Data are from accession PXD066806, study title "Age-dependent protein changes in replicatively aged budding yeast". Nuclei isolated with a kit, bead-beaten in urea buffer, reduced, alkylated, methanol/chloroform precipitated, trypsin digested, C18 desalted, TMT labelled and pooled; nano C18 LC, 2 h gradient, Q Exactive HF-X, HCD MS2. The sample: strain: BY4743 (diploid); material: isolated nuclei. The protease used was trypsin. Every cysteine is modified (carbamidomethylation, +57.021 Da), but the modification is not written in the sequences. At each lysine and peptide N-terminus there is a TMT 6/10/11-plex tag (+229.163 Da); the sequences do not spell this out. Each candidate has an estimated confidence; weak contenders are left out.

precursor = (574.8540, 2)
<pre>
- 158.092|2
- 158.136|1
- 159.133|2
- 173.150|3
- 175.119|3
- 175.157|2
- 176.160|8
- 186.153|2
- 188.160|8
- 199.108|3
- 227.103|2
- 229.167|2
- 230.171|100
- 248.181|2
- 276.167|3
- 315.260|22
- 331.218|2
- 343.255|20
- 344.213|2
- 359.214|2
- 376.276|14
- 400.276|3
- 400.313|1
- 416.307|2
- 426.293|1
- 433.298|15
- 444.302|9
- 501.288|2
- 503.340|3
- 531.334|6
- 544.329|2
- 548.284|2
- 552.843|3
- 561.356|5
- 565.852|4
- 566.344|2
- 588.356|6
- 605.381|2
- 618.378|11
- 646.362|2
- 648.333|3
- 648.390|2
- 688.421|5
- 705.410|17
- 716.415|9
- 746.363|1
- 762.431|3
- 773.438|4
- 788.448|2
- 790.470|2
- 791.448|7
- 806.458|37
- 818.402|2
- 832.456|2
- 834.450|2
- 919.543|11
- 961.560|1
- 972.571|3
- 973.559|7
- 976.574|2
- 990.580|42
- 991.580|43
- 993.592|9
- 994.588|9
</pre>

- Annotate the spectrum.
  y1 (376.276), y2 (433.298), y3 (561.356), y4 (618.378), y5 (705.410), y6 (806.458), b1 (343.255), b2 (444.302), b3 (531.334), b4 (588.356), b5 (716.415), b6 (773.438), y3-NH3 (544.329), y6-H2O (788.448), b2-H2O (426.293), a1 (315.260), a2 (416.307), a3 (503.340), a5 (688.421), precursor-H2O^2 (565.852), precursor-NH3^2 (566.344), whole tag (230.171)

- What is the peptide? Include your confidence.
  ITSGQGK
Certainty: 99%
Alternative assignments: n/a

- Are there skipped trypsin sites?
  Count: 0.

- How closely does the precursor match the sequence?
  From the calculated m/z, 574.8556, an error of -2.8 ppm follows.

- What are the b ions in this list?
  b1, b2, b3, b4, b5 and b6.

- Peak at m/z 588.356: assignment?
  m/z 588.356 is b4: the first 4 residues (ITSG), charge 1+.